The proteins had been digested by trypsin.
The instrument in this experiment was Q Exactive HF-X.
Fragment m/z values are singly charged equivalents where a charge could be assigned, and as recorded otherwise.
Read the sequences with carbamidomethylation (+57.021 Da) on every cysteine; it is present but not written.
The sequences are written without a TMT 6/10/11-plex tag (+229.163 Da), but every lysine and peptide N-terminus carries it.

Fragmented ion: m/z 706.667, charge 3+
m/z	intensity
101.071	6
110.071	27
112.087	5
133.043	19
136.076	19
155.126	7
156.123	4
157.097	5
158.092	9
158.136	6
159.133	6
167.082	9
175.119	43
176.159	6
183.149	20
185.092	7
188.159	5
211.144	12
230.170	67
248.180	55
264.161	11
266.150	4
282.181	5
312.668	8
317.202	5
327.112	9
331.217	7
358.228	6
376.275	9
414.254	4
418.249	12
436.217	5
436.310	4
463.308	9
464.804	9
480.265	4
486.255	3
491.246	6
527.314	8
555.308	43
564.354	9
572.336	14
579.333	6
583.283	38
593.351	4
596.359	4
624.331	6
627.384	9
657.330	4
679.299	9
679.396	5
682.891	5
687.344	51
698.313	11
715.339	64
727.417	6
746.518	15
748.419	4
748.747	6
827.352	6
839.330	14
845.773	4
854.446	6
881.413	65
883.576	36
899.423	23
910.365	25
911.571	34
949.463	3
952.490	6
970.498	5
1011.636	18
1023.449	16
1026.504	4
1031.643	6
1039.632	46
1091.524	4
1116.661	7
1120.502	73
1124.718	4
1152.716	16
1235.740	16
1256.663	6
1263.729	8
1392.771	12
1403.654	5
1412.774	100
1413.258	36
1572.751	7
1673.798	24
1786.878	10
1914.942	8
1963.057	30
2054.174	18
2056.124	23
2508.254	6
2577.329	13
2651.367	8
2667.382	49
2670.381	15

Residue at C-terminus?
Arginine [R].

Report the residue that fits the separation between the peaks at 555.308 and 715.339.
The gap amounts to 160.031; the matching residue is cysteine (C) with carbamidomethylation at residue mass 160.031.

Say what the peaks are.
110.071 immonium H
112.087 immonium R-NH3
133.043 immonium C(cam)
158.092 y1-NH3
175.119 y1
230.170 intact tag
282.181 int PLA
317.202 b1
418.249 b2
527.314 a3
555.308 b3
679.299 y5
687.344 a4
715.339 b4
839.330 y6
881.413 b6-H2O
899.423 b6
910.365 y7
1023.449 y8
1120.502 y9
1403.654 y12

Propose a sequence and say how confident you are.
#1 STHCPSVPLACAWSCR, probability 99%

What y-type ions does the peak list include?
y1, y5, y6, y7, y8, y9 and y12.

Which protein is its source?
Mediator of RNA polymerase II transcription subunit 16 (MED16, Q9Y2X0), residues 27 to 42.

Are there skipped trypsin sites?
No, none.

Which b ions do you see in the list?
b1, b2, b3, b4 and b6.